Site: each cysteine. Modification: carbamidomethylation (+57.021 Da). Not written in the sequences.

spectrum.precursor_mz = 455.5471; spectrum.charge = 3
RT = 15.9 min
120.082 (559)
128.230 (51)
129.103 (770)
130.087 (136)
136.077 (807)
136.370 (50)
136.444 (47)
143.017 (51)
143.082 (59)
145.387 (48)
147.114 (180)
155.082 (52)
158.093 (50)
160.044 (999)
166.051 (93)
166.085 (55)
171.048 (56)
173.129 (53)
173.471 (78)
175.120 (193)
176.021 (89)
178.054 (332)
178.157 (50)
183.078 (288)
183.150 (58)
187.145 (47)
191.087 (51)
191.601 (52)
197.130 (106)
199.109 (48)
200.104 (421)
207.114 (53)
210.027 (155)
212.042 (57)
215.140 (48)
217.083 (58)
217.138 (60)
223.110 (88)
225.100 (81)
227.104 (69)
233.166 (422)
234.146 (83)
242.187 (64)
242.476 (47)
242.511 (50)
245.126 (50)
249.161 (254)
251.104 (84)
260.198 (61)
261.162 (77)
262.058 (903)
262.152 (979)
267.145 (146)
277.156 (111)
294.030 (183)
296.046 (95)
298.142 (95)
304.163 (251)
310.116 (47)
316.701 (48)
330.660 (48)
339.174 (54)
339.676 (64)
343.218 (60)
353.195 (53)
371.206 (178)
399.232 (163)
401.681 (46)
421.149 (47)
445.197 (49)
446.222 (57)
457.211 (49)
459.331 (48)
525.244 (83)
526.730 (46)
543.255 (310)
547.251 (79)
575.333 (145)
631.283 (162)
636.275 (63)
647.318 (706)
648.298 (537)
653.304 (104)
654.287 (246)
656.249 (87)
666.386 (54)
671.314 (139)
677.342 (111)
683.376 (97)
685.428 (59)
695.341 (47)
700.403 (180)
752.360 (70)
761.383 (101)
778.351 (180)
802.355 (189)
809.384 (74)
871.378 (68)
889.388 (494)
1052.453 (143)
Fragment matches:
y1 +K	147.11
y2 +S	234.15
y3 +H	371.21
y5 +GD	543.26
y6 +Q	671.31
y7 +M	802.36
y7^2	401.68
y8 +S	889.39
y8^2	445.20
y9 +Y	1052.45
y9^2	526.73
b2 +AQ	200.10
y1-H2O	129.10
y1-NH3	130.09
y3-H2O	353.20
y5-H2O	525.24
y6-H2O	653.30
y6-NH3	654.29
y8-H2O	871.38
b2-NH3	183.08
internal-GDH	310.12
Imm-Y	136.08
Peptide matches: {"AQIYSMQGDHSK": 0.99}
PTMs: none; Calculated mass: 1363.6190 Da; Explained intensity: 30%; Bond coverage: 9 of 11; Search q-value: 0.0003

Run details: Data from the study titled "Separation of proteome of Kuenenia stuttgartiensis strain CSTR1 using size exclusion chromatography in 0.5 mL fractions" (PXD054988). Derived from Candidatus Kuenenia stuttgartensis. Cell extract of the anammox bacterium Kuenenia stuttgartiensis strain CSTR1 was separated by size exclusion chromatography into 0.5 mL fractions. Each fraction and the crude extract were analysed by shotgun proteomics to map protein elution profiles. The peptides result from digestion with trypsin. Fragmentation by HCD; spectra measured on Orbitrap Fusion.